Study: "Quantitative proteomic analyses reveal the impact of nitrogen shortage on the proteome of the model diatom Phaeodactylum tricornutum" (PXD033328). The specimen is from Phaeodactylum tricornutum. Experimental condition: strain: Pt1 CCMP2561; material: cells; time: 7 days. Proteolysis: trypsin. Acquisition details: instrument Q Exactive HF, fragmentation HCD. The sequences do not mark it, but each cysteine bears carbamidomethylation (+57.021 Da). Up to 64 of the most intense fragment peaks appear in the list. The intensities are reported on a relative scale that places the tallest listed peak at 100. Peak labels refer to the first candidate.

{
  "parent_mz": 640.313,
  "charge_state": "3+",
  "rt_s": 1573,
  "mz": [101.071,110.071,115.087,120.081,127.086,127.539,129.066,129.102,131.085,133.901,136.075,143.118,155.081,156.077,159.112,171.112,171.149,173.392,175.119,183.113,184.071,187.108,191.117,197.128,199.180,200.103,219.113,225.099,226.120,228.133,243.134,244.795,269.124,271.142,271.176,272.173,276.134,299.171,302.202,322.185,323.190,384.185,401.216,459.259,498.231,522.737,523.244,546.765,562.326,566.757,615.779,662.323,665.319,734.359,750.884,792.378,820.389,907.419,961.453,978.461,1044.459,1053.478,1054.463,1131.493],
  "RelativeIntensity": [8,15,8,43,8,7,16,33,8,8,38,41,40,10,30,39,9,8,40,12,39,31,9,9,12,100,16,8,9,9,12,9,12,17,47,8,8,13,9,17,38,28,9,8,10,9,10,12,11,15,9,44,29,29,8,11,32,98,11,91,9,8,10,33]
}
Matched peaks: y1 +R 175.119 | y5 562.326 | y7 +DD 792.378 | y8 +D 907.419 | y9 +H 1044.459 | y9²⁺ 522.737 | y10 +S 1131.493 | y11²⁺ +V 615.779 | y12²⁺ +V 665.319 | b3-H2O 184.071 | internal GAF 276.134 | imm(H) 110.071 | imm(F) 120.081
Possible sequences: {"GSGAFAVVVSHDDDKGTTR": 0.90}
Modified residues: none; Elemental formula: C80H127N25O30; Calculated monoisotopic mass: 1917.9181 Da; Bond coverage: 8 of 18; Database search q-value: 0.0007; Protein match: 60S ribosomal protein L8 (PTTT1_LOCUS7106, A0A8J9X1P9); Location: 123-141; Protein's organism: Phaeodactylum tricornutum; Observed mass: 1917.917 Da